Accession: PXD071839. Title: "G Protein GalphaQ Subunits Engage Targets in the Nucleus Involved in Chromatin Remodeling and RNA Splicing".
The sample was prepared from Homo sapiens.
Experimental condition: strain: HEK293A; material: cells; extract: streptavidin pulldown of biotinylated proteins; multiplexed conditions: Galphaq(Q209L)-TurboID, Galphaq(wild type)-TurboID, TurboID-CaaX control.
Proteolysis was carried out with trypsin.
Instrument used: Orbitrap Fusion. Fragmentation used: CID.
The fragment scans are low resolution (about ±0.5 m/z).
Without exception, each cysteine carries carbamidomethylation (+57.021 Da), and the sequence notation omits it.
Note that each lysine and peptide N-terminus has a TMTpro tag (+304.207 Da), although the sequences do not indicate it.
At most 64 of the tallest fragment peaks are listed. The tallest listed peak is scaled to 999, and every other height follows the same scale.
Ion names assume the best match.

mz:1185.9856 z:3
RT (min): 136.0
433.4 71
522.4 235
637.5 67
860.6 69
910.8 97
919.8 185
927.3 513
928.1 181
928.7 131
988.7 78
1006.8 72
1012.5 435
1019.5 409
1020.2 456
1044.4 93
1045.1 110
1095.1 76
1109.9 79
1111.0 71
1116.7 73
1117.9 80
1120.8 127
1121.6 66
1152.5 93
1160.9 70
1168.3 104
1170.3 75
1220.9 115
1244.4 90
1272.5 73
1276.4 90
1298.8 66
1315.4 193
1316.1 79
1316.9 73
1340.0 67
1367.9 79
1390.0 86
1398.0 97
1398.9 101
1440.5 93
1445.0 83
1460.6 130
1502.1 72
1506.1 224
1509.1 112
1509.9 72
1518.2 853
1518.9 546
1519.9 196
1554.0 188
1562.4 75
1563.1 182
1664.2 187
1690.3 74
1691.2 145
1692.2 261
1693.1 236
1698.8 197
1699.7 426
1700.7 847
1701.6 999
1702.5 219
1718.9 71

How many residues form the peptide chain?
24 amino acid residues.

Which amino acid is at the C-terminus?
Lysine, symbol K.

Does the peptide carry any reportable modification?
None to report.

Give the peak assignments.
522.4: y2
637.5: y3
1367.9: y7
1554.0: y9
919.8: y11^2
1019.5: y13^2
1120.8: y15^2
1220.9: y17^2
1506.1: y22^2
1562.4: y23^2
860.6: b5
988.7: b6
1116.7: b7
1518.9: b11
1718.9: b13
1095.1: b17^2
1152.5: b18^2
1244.4: b20^2
1460.6: b21^2
1518.2: b22^2
1012.5: b22^3
1692.2: y10-18
1168.3: y16-18^2
1340.0: y19-18^2
1298.8: b9-18
1509.1: b22-18^2
1519.9: b11 M+1
1693.1: y10-18 M+1

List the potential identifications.
QISNLQQSISDAEQRGENALKDAK
Est. probability: 99%